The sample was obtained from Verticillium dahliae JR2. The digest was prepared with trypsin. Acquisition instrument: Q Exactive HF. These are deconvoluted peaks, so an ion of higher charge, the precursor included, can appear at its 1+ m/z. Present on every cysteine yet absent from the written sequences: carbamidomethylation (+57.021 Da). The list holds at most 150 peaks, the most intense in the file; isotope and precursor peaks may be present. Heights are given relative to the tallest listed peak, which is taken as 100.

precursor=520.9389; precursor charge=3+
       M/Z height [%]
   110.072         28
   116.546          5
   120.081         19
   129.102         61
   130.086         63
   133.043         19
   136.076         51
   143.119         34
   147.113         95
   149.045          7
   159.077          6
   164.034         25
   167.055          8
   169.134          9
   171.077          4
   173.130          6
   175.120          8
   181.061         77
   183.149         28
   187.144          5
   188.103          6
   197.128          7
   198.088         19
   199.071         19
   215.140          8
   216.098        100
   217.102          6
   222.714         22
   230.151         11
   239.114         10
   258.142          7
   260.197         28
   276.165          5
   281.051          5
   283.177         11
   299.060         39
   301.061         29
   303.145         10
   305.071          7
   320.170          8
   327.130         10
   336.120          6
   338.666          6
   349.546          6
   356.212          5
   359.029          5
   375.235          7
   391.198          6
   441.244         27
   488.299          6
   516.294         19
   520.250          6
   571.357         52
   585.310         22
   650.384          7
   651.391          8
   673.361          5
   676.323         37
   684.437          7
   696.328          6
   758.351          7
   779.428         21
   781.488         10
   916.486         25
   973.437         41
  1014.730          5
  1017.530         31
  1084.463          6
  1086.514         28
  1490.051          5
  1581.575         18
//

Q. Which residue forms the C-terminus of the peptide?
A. Lysine, K.

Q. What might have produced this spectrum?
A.
* SQGGTITHEYNLIK: 99%

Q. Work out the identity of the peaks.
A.
immonium H	110.07
y1-H2O	129.10
y1-NH3	130.09
immonium Y	136.08
y1	147.11
y3²⁺	187.14
a2	188.10
b2-H2O	198.09
b2-NH3	199.07
b2	216.10
b2 isotope	217.10
y2	260.20
int. YNL	391.20
y5	650.38
y12²⁺	673.36
y6	779.43
y7	916.49
y8	1017.53

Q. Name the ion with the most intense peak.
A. Peak at m/z 216.098, assigned b2: the first 2 residues (SQ), charge 1+.

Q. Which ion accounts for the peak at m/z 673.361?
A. Identity of m/z 673.361: y12²⁺ - the last 12 residues (GGTITHEYNLIK), charge 2+.